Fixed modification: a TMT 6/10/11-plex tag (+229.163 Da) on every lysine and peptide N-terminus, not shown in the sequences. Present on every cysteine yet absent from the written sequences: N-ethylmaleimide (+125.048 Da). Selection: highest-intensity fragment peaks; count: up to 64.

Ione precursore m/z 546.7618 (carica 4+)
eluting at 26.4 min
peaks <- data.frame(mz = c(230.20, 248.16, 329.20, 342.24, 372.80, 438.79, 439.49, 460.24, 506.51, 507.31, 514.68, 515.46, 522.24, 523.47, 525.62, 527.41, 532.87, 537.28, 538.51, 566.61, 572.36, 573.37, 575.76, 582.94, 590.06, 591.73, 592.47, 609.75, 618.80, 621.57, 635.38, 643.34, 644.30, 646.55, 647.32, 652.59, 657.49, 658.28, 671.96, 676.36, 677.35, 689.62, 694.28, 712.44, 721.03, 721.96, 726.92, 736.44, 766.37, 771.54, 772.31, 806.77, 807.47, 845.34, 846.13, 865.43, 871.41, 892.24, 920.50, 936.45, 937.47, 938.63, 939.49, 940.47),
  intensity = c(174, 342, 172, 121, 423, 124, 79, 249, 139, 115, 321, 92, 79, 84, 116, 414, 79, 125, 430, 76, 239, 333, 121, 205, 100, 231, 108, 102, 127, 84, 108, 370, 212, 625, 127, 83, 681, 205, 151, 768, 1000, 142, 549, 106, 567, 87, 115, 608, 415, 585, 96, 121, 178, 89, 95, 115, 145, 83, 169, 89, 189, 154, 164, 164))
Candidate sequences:
  ITQACMEGHDFHEGVR (confidence 0.99)
Molecular formula: C90[13C]4H143N26[15N]O29S2; Calculated monoisotopic mass: 2183.0091 Da; Source protein: 3-hydroxyisobutyryl-CoA hydrolase, mitochondrial (Hibch, Q8QZS1); Location: 331-346; Protein's organism: Mus musculus; Precursor neutral mass: 2183.018 Da
Explained peaks:
m/z 460.24: y4
m/z 372.80: y6^2
m/z 527.41: y9^2
m/z 591.73: y10^2
m/z 657.49: y11^2
m/z 438.79: y11^3
m/z 771.54: y12^2
m/z 514.68: y12^3
m/z 806.77: y13^2
m/z 538.51: y13^3
m/z 572.36: b3
m/z 643.34: b4
m/z 871.41: b5
m/z 566.61: b7^2
m/z 721.03: b10^2

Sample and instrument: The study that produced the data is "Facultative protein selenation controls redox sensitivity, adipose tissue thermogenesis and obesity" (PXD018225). In terms of species, the sample is from Mus musculus. Tissue homogenized with TCEP and iodoacetamide or NEM alkylation, LysC/trypsin digestion, C18 SPE; nanoLC C18 180 min gradient, data-dependent MS/MS on Orbitrap (Fusion/Velos), some experiments with TMT SPS-MS3 quantitation. Enzyme used for proteolysis: trypsin. Instrument used: LTQ Orbitrap Velos. Fragmentation used: CID. MS2 resolution: low (0.5 m/z tolerance).